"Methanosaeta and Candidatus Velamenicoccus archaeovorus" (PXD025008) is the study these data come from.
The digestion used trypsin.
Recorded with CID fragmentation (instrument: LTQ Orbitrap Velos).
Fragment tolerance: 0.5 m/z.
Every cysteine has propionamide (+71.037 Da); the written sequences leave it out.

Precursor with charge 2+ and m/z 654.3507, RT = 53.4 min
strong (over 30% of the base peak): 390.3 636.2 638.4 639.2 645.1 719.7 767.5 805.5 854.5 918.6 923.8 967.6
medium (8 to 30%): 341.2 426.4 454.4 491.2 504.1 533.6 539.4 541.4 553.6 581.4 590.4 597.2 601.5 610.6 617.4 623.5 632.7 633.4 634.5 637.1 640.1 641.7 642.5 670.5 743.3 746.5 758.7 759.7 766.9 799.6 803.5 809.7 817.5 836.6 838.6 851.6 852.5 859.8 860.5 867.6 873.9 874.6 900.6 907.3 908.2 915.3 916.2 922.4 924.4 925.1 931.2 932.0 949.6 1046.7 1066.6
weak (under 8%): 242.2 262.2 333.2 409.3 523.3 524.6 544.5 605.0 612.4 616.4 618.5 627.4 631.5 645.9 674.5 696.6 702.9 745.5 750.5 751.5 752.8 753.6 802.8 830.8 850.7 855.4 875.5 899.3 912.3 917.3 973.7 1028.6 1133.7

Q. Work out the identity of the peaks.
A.
ion	m/z
y2 +SR	262.2
y3 +A	333.2
y4 +G	390.3
y5 +T	491.2
y6 +F	638.4
y7 +E	767.5
y8 +S	854.5
y9 +L	967.6
y10 +V	1066.6
y11²⁺ +L	590.4
b3 +GAL	242.2
b4 +V	341.2
b5 +L	454.4
b6 +S	541.4
b7 +E	670.5
b8 +F	817.5
b9 +T	918.6
b11 +GA	1046.7
b12 +S	1133.7
y7-NH3	750.5
y9-H2O	949.6
b6-H2O	523.3
b9-H2O	900.6
b11-H2O	1028.6
a5	426.4
precursor-H2O²⁺	645.1
y8+i	855.4

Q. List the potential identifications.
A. GALVLSEFTGASR (very strong)

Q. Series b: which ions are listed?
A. b3, b4, b5, b6, b7, b8, b9, b11 and b12.

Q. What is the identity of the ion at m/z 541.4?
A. The peak at m/z 541.4 is assigned to b6, which represents the first 6 residues (GALVLS), charge 1+.